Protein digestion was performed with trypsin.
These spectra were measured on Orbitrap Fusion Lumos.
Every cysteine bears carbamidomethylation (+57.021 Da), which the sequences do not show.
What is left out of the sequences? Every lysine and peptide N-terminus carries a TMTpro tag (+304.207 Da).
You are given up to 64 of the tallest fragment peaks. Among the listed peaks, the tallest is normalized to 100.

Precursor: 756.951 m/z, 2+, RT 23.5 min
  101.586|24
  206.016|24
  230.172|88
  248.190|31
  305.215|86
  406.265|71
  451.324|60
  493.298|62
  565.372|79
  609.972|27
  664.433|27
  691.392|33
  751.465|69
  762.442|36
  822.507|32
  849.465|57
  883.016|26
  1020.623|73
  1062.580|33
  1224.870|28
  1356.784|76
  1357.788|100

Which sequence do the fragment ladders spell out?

The precursor m/z of 756.951 at charge 2+ translates to a neutral mass of 1511.887 Da.

y series, C-terminal residue first, counted from water plus a proton (19.018):
y1 451.324: +432.306 = K(+304.21)
y2 565.372: +114.048 = N
y3 664.433: +99.061 = V
y4 751.465: +87.032 = S
y5 822.507: +71.042 = A
y7 1020.623: +198.116 = a gap that could be P + T
From the last y ion to the whole peptide (MH+): 492.27 = a gap that could be G + M, or S + T, after taking off the terminal +304.21

b fragments, read from the N-terminus, starting with one proton (1.007):
b1 406.265: +405.258 = T with the terminal +304.21
b2 493.298: +87.033 = S
b4 691.392: +198.094 = a gap that could be P + T
b5 762.442: +71.050 = A
b6 849.465: +87.023 = S
b8 1062.580: +213.115 = a gap that could be G + R, or N + V
Last b ion to whole peptide (MH+, less water): 432.30 = K(+304.21)

Putting the steps together: TS<198.094>ASVNK. This is not a full sequence.

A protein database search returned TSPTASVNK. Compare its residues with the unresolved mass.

198.094: PT, 198.100 by calculation
Calculated mass 1511.880 Da; observed 1511.887 Da.

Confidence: very strong, 99%
Assigned peaks:
305.215	intact tag
406.265	b1
451.324	y1
493.298	b2
565.372	y2
664.433	y3
691.392	b4
751.465	y4
762.442	b5
822.507	y5
849.465	b6
1020.623	y7
1062.580	b8